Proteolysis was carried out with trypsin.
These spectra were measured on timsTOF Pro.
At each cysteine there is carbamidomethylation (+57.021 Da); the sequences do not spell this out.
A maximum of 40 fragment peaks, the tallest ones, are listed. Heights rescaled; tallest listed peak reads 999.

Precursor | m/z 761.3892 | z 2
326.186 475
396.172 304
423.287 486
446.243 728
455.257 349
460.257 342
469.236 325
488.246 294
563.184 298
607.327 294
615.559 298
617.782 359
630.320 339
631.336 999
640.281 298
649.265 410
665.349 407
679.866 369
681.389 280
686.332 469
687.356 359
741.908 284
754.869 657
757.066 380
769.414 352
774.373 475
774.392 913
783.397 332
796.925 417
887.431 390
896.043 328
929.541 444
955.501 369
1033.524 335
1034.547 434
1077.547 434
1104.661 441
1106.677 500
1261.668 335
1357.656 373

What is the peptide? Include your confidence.
YPNLFISLEPNSK - 0.99

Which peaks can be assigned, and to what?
{"b4": 488.246, "y11++": 631.336, "y12++": 679.866, "y6": 687.356, "y7": 774.392, "y9": 1034.547, "b9": 1077.547, "y11": 1261.668, "b12-H2O": 1357.656}

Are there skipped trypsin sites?
There are none.

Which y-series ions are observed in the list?
y6, y7, y9, y11 and y12.